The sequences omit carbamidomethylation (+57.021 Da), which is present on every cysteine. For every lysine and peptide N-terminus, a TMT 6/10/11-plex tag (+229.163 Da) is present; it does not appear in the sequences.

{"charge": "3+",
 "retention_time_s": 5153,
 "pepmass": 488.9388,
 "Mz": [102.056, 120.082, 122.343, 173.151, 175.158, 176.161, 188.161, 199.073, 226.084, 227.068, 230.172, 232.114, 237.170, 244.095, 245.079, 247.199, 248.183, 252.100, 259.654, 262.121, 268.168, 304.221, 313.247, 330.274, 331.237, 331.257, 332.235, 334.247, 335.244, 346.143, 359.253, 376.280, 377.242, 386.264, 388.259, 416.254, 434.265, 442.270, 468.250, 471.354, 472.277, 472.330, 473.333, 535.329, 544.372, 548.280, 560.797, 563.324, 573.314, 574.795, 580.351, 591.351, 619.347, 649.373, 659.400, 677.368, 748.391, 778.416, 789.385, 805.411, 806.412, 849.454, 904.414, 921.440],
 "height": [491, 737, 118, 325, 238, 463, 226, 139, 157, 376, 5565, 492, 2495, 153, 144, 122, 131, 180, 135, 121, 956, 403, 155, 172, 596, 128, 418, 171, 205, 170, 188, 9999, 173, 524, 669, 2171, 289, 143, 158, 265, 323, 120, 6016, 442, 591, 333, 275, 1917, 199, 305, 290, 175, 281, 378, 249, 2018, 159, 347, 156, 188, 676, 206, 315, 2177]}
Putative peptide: WFNEDAPK
Chance of being right: 99%
Lower-ranked matches: -
Chemical formula: C63[13C]8H103N13[15N]2O18; Explained intensity: 79%; Backbone bonds with an ion: 7 of 7; Protein match: Extracellular solute-binding protein family 3 (Dhaf_4752, B8FYZ5); Location: 261-268; Organism: Desulfitobacterium hafniense; Neutral mass: 1463.795 Da
Ions assigned: 102.06 -> E immonium; 120.08 -> F immonium; 226.08 -> internal-NE-H2O; 227.07 -> internal-ED-H2O; 230.17 -> cleaved tag; 237.17 -> y2 2+; 244.10 -> internal-NE; 245.08 -> internal-ED; 262.12 -> internal-FN; 359.25 -> y1-NH3; 376.28 -> y1; 388.26 -> a1; 416.25 -> b1; 473.33 -> y2; 535.33 -> a2; 544.37 -> y3; 563.32 -> b2; 649.37 -> a3; 659.40 -> y4; 677.37 -> b3; 778.42 -> a4; 789.39 -> b4-NH3; 806.41 -> b4; 904.41 -> b5-NH3; 921.44 -> b5

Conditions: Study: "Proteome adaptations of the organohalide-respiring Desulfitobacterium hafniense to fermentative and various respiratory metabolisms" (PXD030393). The biological source of the sample is Desulfitobacterium hafniense DCB-2. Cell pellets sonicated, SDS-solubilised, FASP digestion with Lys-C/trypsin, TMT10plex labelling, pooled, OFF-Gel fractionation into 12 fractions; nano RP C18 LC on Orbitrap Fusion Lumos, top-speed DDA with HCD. Sample details: strain: DCB-2; material: cells; extract: OFF-Gel peptide fraction; fraction: 02. Peptides were produced with trypsin as the protease. Acquired on Orbitrap Fusion Lumos with HCD.